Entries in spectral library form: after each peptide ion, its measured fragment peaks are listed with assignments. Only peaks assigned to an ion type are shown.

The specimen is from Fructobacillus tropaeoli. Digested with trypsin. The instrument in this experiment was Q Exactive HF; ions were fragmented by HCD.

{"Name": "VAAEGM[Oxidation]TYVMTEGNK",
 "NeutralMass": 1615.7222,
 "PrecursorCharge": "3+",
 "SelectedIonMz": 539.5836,
 "msms": [[72.0814,1000,"V immonium"],[74.0607,299,"y1^2"],[84.0448,134,"E-18 immonium"],[84.0812,269,"K-17 immonium"],[87.0555,173,"N immonium"],[102.0553,86,"E immonium"],[104.0531,123,"M immonium"],[129.1025,318,"y1-18"],[130.0860,141,"y1-17"],[136.0758,679,"Y immonium"],[143.1179,287,"a2"],[147.1130,245,"y1"],[171.1127,218,"b2"],[318.1773,108,"y3"],[447.2236,69,"y4"],[548.2672,151,"y5"],[679.3073,107,"y6"],[778.3762,73,"y7"]]}
Confidence in the match: 0.99